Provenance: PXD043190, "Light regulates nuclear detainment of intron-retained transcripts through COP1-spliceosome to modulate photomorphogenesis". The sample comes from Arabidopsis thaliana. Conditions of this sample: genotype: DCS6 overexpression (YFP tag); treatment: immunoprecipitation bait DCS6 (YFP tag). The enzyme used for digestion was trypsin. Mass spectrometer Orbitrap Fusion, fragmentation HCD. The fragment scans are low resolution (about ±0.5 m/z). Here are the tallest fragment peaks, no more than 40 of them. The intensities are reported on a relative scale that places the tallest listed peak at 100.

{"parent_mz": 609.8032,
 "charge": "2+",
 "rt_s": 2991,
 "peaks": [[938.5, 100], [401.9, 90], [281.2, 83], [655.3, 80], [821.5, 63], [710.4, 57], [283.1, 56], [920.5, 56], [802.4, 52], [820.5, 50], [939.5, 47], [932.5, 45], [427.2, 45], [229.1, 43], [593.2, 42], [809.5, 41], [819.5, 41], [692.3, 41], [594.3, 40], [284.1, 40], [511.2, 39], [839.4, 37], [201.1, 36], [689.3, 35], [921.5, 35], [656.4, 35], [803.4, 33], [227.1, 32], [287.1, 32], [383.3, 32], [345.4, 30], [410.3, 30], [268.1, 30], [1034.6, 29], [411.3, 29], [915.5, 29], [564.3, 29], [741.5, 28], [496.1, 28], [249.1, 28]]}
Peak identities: 281.2 y2 +VY, 564.3 y5 +PSV, 229.1 b2 +ID, 383.3 b4 +PG, 511.2 b5 +Q, 655.3 b7 +GS, 839.4 b9 +PS, 938.5 b10 +V, 920.5 b10-18, 201.1 a2, 656.4 b7 M+1, 921.5 b10-18 M+1, 939.5 b10 M+1
Possible peptides:
- IDPGQGSPSVVY, probability 0.99
Modified residues: none
Molecular formula: C54H83N13O19
Matched intensity: 37%
Backbone bonds with an ion: 6 of 11
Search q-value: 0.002
Organism: Arabidopsis thaliana
Measured neutral mass: 1217.592 Da
Peptide ends: one end was not made by the enzyme
Order not shown by the fragments: I1-D2, P3-G4, G6-S7, P8-S9, V11-Y12